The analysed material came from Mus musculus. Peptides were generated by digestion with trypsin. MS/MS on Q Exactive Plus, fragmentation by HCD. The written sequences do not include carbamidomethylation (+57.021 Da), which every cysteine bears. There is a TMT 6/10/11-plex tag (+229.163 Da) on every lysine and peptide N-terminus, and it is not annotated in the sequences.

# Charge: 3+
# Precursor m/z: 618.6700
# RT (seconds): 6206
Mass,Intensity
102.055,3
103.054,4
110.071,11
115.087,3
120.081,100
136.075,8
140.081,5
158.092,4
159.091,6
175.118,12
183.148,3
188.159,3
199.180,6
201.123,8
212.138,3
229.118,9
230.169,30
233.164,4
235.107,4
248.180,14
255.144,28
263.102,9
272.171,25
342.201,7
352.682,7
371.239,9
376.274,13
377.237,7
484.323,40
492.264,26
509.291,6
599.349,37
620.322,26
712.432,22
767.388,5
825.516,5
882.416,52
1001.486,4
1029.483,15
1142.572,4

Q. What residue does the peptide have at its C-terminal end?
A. R = arginine.

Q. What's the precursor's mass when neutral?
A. Applying (m/z − 1.00728) × 3 yields 1852.988 Da.

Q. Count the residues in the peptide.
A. The peptide has 13 residues.

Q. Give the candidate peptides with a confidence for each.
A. FDQFDFLIDIVPR
Confidence in the match: 99%

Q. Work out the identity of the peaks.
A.
* 120.081 = imm F
* 882.416 = b5
* 484.323 = y4
* 599.349 = y5
* 230.169 = tag ion
* 255.144 = y2-NH3
* 620.322 = b3
* 492.264 = b2
* 272.171 = y2
* 712.432 = y6
* 1029.483 = b6
* 175.118 = y1
* 371.239 = y3
* 263.102 = internal FD
* 229.118 = internal ID
* 201.123 = internal ID-CO
* 342.201 = internal LID
* 377.237 = b1
* 825.516 = y7
* 767.388 = b4
* 235.107 = internal FD-CO
* 1001.486 = a6
* 158.092 = y1-NH3
* 1142.572 = b7

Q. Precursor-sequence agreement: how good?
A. The calculated value is m/z 618.6715, and the resulting error is -2.4 ppm.

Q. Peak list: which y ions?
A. y1, y2, y3, y4, y5, y6 and y7.

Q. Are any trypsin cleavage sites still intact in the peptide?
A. Count: 0.